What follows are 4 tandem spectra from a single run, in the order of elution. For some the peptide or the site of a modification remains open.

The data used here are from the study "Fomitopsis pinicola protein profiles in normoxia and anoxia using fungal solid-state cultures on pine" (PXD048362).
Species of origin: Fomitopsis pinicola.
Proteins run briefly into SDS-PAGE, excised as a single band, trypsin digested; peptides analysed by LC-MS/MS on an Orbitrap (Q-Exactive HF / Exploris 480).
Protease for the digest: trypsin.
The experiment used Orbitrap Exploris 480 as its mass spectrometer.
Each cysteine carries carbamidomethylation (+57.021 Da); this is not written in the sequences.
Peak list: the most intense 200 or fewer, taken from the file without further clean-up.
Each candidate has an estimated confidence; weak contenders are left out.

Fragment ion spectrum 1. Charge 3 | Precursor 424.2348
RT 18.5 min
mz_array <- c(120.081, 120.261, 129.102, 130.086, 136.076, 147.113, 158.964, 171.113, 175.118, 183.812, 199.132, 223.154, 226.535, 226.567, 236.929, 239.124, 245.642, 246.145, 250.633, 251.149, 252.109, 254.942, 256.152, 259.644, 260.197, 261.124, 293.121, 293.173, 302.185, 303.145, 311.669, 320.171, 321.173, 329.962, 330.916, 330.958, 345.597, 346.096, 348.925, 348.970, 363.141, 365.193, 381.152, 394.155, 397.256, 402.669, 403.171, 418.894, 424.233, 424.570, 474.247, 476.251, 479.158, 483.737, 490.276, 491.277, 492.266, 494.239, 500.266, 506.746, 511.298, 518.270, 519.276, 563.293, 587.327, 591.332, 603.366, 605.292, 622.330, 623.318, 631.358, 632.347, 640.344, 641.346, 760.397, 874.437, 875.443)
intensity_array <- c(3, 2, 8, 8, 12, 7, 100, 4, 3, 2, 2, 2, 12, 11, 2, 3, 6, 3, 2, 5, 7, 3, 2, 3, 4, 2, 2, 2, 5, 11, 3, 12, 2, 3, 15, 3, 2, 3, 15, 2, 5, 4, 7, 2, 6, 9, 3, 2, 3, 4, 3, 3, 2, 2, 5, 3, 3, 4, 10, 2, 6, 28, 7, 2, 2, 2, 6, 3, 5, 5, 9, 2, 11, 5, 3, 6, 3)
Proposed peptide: YRPTLENHLK
Estimated confidence: high, 99%
Alternative assignments: none
Modifications: none; Chemical formula: C57H91N17O16; Source protein: beta-glucosidase (FOMPIDRAFT_100966, S8DXL7)
Explained peaks:
y1 +K	147.113
y2 +L	260.197
y3 +H	397.256
y3^2	199.132
y4 +N	511.298
y4^2	256.152
y5 +E	640.344
b2 +YR	320.171
b4 +PT	518.270
b4^2	259.644
b5 +L	631.358
b6 +E	760.397
b7 +N	874.437
y1-H2O	129.102
y1-NH3	130.086
y5-H2O	622.330
y5-NH3	623.318
y5-H2O^2	311.669
b2-NH3	303.145
b4-H2O	500.266
b4-H2O^2	250.633
a4	490.276
a5	603.366
p^3	424.233
internal-ENH-H2O	363.141
internal-NHL	365.193
internal-ENH	381.152
internal-LENH	494.239
imm. Y	136.076
b2 M+1	321.173
p^3 M+1	424.570
a4 M+1	491.277
b4 M+1	519.276
y5 M+1	641.346
b7 M+1	875.443

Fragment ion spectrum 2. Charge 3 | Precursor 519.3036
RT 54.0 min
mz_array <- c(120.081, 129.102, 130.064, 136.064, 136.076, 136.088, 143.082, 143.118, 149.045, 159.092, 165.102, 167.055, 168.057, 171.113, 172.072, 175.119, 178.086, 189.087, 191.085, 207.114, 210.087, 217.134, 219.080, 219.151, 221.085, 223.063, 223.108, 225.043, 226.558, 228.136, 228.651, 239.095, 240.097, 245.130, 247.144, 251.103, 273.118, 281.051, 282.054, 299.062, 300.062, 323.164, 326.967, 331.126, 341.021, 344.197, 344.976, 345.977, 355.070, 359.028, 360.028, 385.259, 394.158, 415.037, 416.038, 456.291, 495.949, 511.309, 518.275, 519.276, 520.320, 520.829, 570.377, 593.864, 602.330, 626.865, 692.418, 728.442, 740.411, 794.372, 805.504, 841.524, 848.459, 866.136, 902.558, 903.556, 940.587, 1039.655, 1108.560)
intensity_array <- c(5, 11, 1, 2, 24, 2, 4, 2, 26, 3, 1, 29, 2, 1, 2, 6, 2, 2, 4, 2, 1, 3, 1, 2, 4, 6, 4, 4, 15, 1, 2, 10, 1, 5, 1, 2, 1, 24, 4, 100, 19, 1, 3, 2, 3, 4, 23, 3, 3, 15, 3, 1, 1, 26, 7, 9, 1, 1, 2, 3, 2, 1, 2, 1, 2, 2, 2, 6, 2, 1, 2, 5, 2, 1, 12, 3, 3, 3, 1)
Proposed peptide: NGTPFVVLGTGKPLR
Estimated confidence: fairly high, 90%
Alternative assignments: none
Modifications: none; Chemical formula: C71H118N20O19; Source protein: GDP-L-fucose synthase (FOMPIDRAFT_1122425, S8E779)
Explained peaks:
y1 +R	175.119
y3 +PL	385.259
y5 +GK	570.377
y7 +GT	728.442
y8 +L	841.524
y9 +V	940.587
y10 +V	1039.655
y11^2 +F	593.864
b2 +NG	172.072
b3 +T	273.118
imm. F	120.081

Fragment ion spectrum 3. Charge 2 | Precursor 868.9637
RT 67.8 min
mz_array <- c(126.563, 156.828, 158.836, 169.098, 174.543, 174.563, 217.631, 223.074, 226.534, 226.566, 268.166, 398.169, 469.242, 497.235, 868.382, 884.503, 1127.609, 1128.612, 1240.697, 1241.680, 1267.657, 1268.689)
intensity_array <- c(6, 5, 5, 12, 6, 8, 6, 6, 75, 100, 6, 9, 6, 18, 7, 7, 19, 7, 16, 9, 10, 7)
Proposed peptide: GGDPAVINESPLGQALAK
Estimated confidence: low, 60%
Alternative assignments: something else (low, 40%)
Explained peaks:
y11	1127.609
y12 +I	1240.697
b5	398.169
b6 +V	497.235
a6	469.242
internal-PAV	268.166
y11 M+1	1128.612

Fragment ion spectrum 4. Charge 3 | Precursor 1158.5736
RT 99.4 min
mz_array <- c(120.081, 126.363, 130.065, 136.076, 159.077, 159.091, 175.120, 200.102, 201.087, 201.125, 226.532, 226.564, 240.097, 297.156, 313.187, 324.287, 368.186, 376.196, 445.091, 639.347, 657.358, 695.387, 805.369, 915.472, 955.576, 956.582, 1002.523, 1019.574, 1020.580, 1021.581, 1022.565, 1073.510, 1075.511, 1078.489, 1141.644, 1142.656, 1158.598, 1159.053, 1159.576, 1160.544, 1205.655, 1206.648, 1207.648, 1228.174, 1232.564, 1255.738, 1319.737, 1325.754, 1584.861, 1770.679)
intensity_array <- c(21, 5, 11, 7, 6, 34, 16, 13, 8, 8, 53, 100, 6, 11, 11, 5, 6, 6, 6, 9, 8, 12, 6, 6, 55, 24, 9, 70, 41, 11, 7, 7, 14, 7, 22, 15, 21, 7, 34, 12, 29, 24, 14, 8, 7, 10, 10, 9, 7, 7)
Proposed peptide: AGAIASSVYEETAMDLFAEQALWPNIIM[Oxidation]LFR
Estimated confidence: fairly high, 90%
Alternative assignments: none
Modifications: oxidation on M28; Chemical formula: C158H241N37O47S2
Explained peaks:
y1 +R	175.120
y5	695.387
y8 +PNI	1019.574
y9 +W	1205.655
b3 +AGA	200.102
b4 +I	313.187
b8	657.358
y8-CH4SO	955.576
b8-H2O	639.347
b13-H2O	1232.564
imm. F	120.081
imm. Y	136.076
imm. W	159.091
y8-CH4SO M+1	956.582
y8 M+1	1020.580
y8 M+2	1021.581
y9 M+1	1206.648
y9 M+2	1207.648